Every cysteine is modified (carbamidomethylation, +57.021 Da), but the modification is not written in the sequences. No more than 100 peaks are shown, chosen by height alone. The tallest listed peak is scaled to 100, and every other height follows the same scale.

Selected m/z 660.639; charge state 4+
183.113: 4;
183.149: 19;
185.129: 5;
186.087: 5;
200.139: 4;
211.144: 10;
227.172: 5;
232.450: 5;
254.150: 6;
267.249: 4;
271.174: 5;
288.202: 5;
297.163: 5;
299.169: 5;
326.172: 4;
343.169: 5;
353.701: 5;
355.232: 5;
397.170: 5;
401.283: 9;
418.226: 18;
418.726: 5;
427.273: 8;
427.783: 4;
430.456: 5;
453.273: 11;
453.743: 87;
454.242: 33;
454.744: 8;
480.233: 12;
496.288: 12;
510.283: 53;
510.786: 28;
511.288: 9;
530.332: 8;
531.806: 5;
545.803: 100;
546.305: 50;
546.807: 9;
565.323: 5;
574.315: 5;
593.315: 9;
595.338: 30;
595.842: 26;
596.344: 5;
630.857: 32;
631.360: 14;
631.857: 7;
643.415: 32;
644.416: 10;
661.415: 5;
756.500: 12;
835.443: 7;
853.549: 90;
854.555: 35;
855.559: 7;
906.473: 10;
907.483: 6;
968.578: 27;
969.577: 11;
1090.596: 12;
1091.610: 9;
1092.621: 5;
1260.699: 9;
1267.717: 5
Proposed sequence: DRAHILEALAVALANIDPIIELIR
How sure: near certain
Modifications: none
Matched intensity: 91%
Backbone bonds with an ion: 17 of 23
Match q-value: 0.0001
Protein's organism: Escherichia coli
Observed mass: 2638.527 Da
Residues the ladder does not order: D1-A3, L13-I16, I23-R24
Fragment assignments:
183.149: int(PI-CO)
185.129: int(AL)
186.087: int(AN)
211.144: int(PI)
271.174: y(2)-NH3
288.202: y(2)
297.163: b(5)^2
299.169: int(LAN)
326.172: int(IDP)
343.169: b(3)
353.701: b(6)^2
355.232: int(ALAV)
401.283: y(3)
418.226: b(7)^2
418.726: b(7)^2 isotope
427.273: y(7)^2
453.273: int(PIIE)
453.743: b(8)^2
454.242: b(8)^2 isotope
454.744: b(8)^2 2nd isotope
480.233: b(4)
510.283: b(9)^2
510.786: b(9)^2 isotope
511.288: b(9)^2 2nd isotope
530.332: y(4)
545.803: b(10)^2
546.305: b(10)^2 isotope
546.807: b(10)^2 2nd isotope
565.323: a(5)
593.315: b(5)
595.338: b(11)^2
595.842: b(11)^2 isotope
596.344: b(11)^2 2nd isotope
630.857: b(12)^2
631.360: b(12)^2 isotope
631.857: b(12)^2 2nd isotope
643.415: y(5)
644.416: y(5) isotope
756.500: y(6)
835.443: b(7)
853.549: y(7)
854.555: y(7) isotope
855.559: y(7) 2nd isotope
906.473: b(8)
907.483: b(8) isotope
968.578: y(8)
969.577: y(8) isotope
1090.596: b(10)
1260.699: b(12)

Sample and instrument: This sample is of Escherichia coli origin. Digestion protease: trypsin. Mass spectrometer Q Exactive, fragmentation HCD.